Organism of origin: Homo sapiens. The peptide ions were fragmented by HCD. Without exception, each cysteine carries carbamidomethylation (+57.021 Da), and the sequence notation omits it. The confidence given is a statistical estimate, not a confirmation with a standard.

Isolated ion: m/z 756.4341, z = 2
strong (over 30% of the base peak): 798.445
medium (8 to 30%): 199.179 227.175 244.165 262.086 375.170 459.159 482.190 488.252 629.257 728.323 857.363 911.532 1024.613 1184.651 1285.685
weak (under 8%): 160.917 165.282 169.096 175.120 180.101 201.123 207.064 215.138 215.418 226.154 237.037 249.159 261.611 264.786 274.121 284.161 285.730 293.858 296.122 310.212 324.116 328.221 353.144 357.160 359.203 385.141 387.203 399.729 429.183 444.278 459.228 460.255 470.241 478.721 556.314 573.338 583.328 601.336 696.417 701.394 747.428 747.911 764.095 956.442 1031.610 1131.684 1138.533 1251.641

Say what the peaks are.
ion	m/z
y1	175.120
y3	359.203
y4	460.255
y5	573.338
y6	701.394
y7	798.445
y7++	399.729
y8	911.532
y9	1024.613
y10	1184.651
y11	1285.685
b2	227.175
b3	328.221
b4	488.252
b5	601.336
y5-NH3	556.314
b3-H2O	310.212
b4-H2O	470.241
b5-H2O	583.328
b6-H2O	696.417
a2	199.179
prec-H2O++	747.428
prec-NH3++	747.911
LT internal	215.138
TC internal	262.086
CL internal	274.121
LTC-H2O internal	357.160
LTC internal	375.170

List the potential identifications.
* ILTCLLPQLTSPR, almost certain, 99%

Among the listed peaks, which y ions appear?
y1, y3, y4, y5, y6, y7, y8, y9, y10 and y11.